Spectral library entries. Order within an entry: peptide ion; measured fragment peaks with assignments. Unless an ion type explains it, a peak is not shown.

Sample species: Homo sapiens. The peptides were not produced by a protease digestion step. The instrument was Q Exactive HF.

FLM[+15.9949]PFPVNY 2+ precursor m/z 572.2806
86.097 <0.39>(imm(L/I)) 87.055 <0.41>(imm(N)) 120.080 <0.62>(imm(F)) 136.075 <1.00>(imm(Y)) 182.080 <0.55>(y1) 217.132 <0.13>(internal PF-CO) 233.164 <0.16>(a2) 245.094 <0.22>(internal M[+15.9949]P) 245.127 <0.31>(internal PF) 261.158 <0.19>(b2)
279.096 <0.31>(y2-NH3) 296.122 <0.26>(y2) 311.171 <0.19>(internal PVN) 342.179 <0.10>(internal PFP) 344.193 <0.14>(b3-CH4SO) 392.161 <0.18>(internal M[+15.9949]PF) 408.194 <0.47>(b3) 588.316 <0.18>(b5-CH4SO) 652.311 <0.14>(b5)
P(correct): 99%

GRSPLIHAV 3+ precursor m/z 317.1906
70.066 <1.00>(imm(P)) 72.081 <0.07>(imm(V)) 86.097 <0.21>(imm(L/I)) 110.071 <0.25>(imm(H)) 181.108 <0.04>(internal HA-CO) 197.102 <0.08>(b2-NH3) 209.103 <0.11>(internal HA) 214.129 <0.14>(b2) 223.155 <0.06>(internal IH-CO) 251.149 <0.31>(internal IH)
273.166 <0.17>(a3) 283.151 <0.04>(b3-H2O) 301.161 <0.51>(b3) 322.186 <0.10>(internal IHA) 326.181 <0.12>(y3) 364.234 <0.03>(internal LIH) 439.265 <0.06>(y4)
P(correct): 95%

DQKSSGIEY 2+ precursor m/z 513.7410
84.045 <0.28>(imm(E-H2O)) 84.081 <0.69>(imm(K-NH3)) 86.097 <0.71>(imm(L/I)) 88.040 <0.11>(a1) 101.071 <0.04>(imm(Q)) 102.055 <0.47>(imm(E)) 136.075 <0.71>(imm(Y)) 143.118 <0.08>(internal GI-CO) 171.112 <0.05>(internal GI) 182.081 <1.00>(y1)
226.083 <0.03>(b2-H2O) 227.066 <0.05>(b2-NH3) 232.092 <0.04>(internal SSG) 244.092 <0.13>(b2) 293.112 <0.47>(y2-H2O) 345.176 <0.07>(internal SSGI) 360.187 <0.05>(internal KSSG) 585.256 <0.03>(b6-H2O) 603.268 <0.10>(b6) 716.355 <0.06>(b7)
783.382 <0.04>(y7)
P(correct): 99%